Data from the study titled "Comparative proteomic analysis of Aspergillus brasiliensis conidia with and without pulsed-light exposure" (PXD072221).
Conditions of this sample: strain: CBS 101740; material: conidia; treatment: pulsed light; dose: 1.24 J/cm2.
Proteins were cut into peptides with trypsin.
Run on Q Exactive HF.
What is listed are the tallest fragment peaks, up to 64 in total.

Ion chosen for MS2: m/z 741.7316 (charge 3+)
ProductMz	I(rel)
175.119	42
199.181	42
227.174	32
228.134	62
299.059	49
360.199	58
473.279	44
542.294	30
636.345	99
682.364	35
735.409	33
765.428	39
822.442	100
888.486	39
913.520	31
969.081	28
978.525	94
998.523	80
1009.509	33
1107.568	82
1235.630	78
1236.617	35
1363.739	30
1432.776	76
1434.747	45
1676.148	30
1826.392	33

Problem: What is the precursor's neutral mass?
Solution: Taking the proton mass 1.00728 off the m/z and then multiplying by 3 gives 2222.173 Da.

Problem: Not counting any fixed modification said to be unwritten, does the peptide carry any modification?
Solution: The answer is no.

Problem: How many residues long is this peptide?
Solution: The peptide has 21 residues.

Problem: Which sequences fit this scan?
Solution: VQGYLDLAKQEGVSVYLGGAR (high)

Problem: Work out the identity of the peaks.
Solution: y1 at 175.119, b2 at 228.134, y4 at 360.199, y5 at 473.279, y6 at 636.345, y13 2+ at 682.364, y7 at 735.409, y15-H2O 2+ at 765.428, y8 at 822.442, y17 2+ at 888.486, y10 at 978.525, y19 2+ at 998.523, y11 at 1107.568, y12 at 1235.630, y13 at 1363.739, y14 at 1434.747

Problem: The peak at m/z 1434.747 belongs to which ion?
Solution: The annotation at m/z 1434.747 is y14, which stands for the last 14 residues (AKQEGVSVYLGGAR), charge 1+.

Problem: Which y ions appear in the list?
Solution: y1, y4, y5, y6, y7, y8, y10, y11, y12, y13, y14, y17 and y19.